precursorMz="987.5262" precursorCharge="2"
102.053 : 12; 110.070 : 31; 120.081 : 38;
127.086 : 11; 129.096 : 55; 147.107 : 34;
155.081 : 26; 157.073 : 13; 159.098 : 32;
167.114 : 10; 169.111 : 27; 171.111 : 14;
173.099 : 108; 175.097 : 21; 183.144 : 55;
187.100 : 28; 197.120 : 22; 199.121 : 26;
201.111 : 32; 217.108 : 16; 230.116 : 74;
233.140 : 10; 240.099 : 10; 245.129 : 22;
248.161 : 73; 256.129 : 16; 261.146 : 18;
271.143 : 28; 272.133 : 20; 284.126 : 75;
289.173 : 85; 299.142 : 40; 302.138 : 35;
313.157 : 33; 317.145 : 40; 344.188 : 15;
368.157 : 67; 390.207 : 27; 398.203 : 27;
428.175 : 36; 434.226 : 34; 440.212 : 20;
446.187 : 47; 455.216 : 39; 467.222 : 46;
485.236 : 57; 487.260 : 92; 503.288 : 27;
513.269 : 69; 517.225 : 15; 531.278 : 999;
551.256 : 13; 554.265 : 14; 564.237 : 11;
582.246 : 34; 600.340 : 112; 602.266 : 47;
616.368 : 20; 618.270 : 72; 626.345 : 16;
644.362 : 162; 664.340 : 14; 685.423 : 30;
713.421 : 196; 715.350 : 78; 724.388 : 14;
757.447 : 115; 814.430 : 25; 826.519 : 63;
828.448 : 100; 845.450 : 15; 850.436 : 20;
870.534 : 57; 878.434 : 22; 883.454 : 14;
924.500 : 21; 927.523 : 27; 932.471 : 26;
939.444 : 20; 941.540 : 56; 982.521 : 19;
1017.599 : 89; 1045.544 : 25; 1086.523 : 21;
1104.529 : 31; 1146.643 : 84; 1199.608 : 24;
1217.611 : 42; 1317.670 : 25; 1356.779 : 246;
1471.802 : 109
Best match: TAGSSVDPIEFILIPGETK, 0.99
Calculated mass: 1973.0357 Da
Precursor mass error: +1.1 ppm
Explained intensity: 62%
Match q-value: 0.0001
Observed mass: 1973.038 Da
Fragment ions:
  531.278 y5
  1356.779 y12
  713.421 PIEFIL internal
  644.362 y6
  757.447 y7
  600.340 PIEFI internal
  1471.802 y13
  487.260 PIEF internal
  1017.599 y9
  1146.643 y10
  284.126 PGE internal
  230.116 b3
  248.161 y2
  618.270 b7
  513.269 y5-H2O
  870.534 y8
  485.236 b6-H2O
  1217.611 b12
  317.145 b4
  455.216 DPIE internal
  120.081 F immonium
  434.226 y4
  1104.529 b11
  503.288 IEFI internal
  155.081 b2-H2O
  1199.608 b12-H2O
  1086.523 b11-H2O
  939.444 b10-H2O
  626.345 y6-H2O

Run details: Protease used: trypsin.